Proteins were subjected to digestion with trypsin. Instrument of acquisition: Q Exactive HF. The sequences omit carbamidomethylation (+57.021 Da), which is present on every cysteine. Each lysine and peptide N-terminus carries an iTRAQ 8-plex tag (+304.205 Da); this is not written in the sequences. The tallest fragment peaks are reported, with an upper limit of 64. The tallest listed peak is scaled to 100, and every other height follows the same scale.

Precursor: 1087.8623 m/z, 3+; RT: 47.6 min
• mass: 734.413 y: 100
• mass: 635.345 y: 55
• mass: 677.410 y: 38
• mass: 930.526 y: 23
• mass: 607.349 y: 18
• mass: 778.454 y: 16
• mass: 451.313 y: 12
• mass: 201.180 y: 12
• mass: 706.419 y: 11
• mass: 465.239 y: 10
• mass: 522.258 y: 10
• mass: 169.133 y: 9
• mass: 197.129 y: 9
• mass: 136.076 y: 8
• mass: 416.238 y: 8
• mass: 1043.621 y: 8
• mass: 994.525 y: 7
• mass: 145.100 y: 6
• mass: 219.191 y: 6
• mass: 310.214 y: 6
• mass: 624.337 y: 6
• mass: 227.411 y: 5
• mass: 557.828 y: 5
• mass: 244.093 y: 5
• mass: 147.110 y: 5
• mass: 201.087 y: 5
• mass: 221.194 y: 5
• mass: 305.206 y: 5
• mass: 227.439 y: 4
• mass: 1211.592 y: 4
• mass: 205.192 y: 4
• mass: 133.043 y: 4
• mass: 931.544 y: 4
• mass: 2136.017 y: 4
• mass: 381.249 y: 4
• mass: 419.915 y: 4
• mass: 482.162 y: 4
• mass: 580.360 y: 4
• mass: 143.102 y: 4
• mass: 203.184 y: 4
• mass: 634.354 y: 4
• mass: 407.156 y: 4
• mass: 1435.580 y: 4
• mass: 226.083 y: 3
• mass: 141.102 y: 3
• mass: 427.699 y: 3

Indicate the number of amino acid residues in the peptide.
It contains 24 residues.

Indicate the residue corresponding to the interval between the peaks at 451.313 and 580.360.
Difference 129.047, in line with glutamate (E) (residue mass 129.043).

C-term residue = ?
Lysine [K].

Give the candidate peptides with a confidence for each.
CGLVPVLAENYENEGTGCTDTPEK (confident, 99%)

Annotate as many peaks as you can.
451.313 -> y(1) | 580.360 -> y(2) | 677.410 -> y(3) | 778.454 -> y(4) | 994.525 -> y(6) | 1211.592 -> y(8) | 465.239 -> b(1) | 522.258 -> b(2) | 635.345 -> b(3) | 734.413 -> b(4) | 930.526 -> b(6) | 1043.621 -> b(7) | 607.349 -> a(3) | 706.419 -> a(4) | 201.087 -> int(AE) | 244.093 -> int(EN) | 381.249 -> int(PVLA) | 407.156 -> int(ENY) | 133.043 -> C(cam) immonium | 136.076 -> Y immonium

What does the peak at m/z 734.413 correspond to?
The identity of the m/z 734.413 peak is b(4): the first 4 residues (CGLV), charge 1+.

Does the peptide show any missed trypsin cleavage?
No, none.

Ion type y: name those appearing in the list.
y1, y2, y3, y4, y6 and y8.